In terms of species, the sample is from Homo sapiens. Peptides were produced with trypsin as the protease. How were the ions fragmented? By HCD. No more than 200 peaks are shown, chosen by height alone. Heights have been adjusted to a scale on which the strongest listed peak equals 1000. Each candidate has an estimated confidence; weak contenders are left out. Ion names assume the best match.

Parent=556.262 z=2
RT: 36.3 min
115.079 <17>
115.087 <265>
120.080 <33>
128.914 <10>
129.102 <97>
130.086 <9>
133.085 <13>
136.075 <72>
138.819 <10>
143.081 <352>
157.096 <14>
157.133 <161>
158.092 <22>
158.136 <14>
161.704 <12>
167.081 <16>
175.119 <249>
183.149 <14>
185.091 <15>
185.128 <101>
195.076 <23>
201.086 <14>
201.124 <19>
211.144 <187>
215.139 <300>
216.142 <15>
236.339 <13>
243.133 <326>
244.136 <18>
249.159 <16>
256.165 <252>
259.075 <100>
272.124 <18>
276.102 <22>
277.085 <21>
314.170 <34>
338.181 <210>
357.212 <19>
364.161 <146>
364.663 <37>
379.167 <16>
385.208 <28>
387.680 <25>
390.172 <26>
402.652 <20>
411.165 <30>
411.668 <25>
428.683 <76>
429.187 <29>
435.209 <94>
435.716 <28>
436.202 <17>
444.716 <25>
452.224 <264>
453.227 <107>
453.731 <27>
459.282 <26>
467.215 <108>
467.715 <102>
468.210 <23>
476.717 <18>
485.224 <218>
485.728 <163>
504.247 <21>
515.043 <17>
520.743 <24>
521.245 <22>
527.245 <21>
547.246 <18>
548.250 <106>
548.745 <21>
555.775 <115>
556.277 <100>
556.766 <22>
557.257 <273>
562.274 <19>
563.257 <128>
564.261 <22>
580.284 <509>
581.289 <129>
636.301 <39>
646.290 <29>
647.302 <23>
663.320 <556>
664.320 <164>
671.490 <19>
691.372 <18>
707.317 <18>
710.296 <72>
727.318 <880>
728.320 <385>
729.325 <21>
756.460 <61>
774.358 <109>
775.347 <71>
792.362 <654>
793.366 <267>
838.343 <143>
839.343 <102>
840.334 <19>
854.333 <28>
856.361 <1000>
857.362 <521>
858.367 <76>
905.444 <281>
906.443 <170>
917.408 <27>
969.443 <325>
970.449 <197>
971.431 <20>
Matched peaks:
y1	175.119
y2	338.181
y3	452.224
y4	580.284
y5	727.318
y5^2	364.161
y6	856.361
y6^2	428.683
y7	969.443
y7^2	485.224
y8^2	520.743
b2	143.081
b3	256.165
b4	385.208
y1-17	158.092
y4-18	562.274
y4-17	563.257
y5-64	663.320
y5-17	710.296
y6-64	792.362
y6-18	838.343
y7-64	905.444
y7-64^2	453.227
y7-17^2	476.717
a2	115.087
a4	357.212
int. AL-28	157.133
int. AL	185.128
int. LE-28	215.139
int. LE	243.133
int. EM[+15.9949]-18	259.075
int. M[+15.9949]Q	276.102
int. EM[+15.9949]	277.085
int. ALE	314.170
int. LEM[+15.9949]	390.172
immonium Y	136.075
int. AL-28 M+1	158.136
int. LE-28 M+1	216.142
int. LE M+1	244.136
y5^2 M+1	364.663
y6^2 M+1	429.187
y7-64^2 M+1	453.731
y7^2 M+1	485.728
y8^2 M+1	521.245
y4-17 M+1	564.261
y4 M+1	581.289
y5-64 M+1	664.320
y5 M+1	728.320
y5 M+2	729.325
y6-64 M+1	793.366
y6-18 M+1	839.343
y6 M+1	857.362
y6 M+2	858.367
y7-64 M+1	906.443
y7 M+1	970.449
Suggested sequence: AALEM[+15.9949]QNYR (almost certain, 99%)
Molecular formula: C46H74N14O16S | Bonds covered: 8 of 8 | From protein: Protein Smaug homolog 2 (SAMD4B, Q5PRF9) | Location: 538-546 | Species: Homo sapiens | Neutral mass: 1110.509 Da | Order not shown by the fragments: none